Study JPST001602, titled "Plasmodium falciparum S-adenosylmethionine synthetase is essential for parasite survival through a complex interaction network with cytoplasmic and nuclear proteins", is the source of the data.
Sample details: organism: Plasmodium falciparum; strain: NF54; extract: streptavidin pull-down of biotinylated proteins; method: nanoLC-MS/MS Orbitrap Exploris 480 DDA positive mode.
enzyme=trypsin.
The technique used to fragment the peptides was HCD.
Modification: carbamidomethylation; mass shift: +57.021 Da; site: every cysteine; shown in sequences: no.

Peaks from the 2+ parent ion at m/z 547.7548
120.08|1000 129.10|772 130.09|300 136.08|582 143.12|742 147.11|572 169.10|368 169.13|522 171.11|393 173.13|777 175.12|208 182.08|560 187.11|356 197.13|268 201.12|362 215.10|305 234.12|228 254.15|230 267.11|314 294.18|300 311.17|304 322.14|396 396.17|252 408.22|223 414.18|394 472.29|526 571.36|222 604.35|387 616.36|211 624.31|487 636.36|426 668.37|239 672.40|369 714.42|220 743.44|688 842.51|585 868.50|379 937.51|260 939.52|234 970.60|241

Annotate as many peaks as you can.
ion	m/z
immonium F	120.08
immonium Y	136.08
y1	182.08
b2	267.11
y3-H2O	322.14
b3-H2O	396.17
b3	414.18
b5	624.31

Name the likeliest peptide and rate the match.
HEFPLMGTY [confident, 98%]

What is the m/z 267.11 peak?
m/z 267.11, ion b2, the first 2 residues (HE), charge 1+.

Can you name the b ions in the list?
b2, b3 and b5.

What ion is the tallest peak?
m/z 120.08 represents immonium F, namely the immonium ion of phenylalanine.